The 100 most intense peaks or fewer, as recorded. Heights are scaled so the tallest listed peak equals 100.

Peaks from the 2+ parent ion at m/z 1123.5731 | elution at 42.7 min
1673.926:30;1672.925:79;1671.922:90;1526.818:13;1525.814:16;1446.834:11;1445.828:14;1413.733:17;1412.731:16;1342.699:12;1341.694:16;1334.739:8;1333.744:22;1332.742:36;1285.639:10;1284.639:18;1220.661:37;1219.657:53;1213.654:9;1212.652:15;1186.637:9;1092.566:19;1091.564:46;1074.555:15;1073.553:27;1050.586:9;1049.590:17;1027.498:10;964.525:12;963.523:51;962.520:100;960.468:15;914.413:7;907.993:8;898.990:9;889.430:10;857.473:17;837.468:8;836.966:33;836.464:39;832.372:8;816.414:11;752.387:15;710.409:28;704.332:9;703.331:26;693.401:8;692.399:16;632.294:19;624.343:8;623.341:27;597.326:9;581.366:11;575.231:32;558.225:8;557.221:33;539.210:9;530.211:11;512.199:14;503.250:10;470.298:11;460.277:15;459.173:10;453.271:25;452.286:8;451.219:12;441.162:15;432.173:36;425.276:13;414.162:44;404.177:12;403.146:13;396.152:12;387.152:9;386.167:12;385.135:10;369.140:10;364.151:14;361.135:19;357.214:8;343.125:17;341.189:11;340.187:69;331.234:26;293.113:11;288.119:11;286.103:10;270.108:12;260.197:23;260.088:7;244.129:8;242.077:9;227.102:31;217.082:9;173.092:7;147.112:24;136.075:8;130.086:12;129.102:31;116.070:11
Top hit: GSDTAE[+14.0157]PELIKEPLEYEAIK - 0.90
Modifications: methylation on E6; Molecular formula: C100H160N22O36; Calculated mass: 2245.1366 Da; Error: -2.2 ppm; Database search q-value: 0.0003; Source protein: succinate dehydrogenase (sdhA, A0A0S3UKA6); Position in protein: 633-652; Taxon: Prevotella intermedia; Order not fixed by the main ion series: G1-D3, P7-E8, P13-L14
Peaks accounted for: y1 (147.112), y2 (260.197), y3 (331.234), y4 (460.277), y5 (623.341), y6 (752.387), y8 (962.520), y9 (1091.564), y10 (1219.657), y11 (1332.742), y12 (1445.828), y14 (1671.922), y14^2 (836.464), y15^2 (907.993), b3 (260.088), b4 (361.135), b5 (432.173), b6 (575.231), b9 (914.413), b10 (1027.498), b12 (1284.639), y1-H2O (129.102), y1-NH3 (130.086), y9-H2O (1073.553), y15-H2O^2 (898.990), b3-H2O (242.077), b4-H2O (343.125), b5-H2O (414.162), b6-H2O (557.221), a5 (404.177), internal TA (173.092), internal DT (217.082), internal PE (227.102), internal DTA-H2O (270.108), internal DTA (288.119), internal EY (293.113), internal PEL (340.187), internal YEA (364.151), internal PELI (453.271), internal PLEY (503.250), internal PELIK (581.366), internal PLEYE (632.294), internal PLEYEA (703.331), internal PELIKE (710.409), imm Y (136.075), internal PEL+i (341.189), b6-H2O+i (558.225), y5+i (624.343), internal PLEYEA+i (704.332), y14^2+i (836.966), y14^2+2i (837.468), y8+i (963.523), y8+2i (964.525), y9-H2O+i (1074.555), y9+i (1092.566), y10+i (1220.661), b12+i (1285.639), y11+i (1333.744), y11+2i (1334.739), y12+i (1446.834), y14+i (1672.925), y14+2i (1673.926)

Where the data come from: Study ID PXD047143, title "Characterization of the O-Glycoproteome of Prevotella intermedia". The origin of the sample is Prevotella intermedia ATCC 25611 = DSM 20706. Experimental condition: strain: ATCC 25611. Proteins were digested with trypsin. Instrument of acquisition: Orbitrap Fusion Lumos.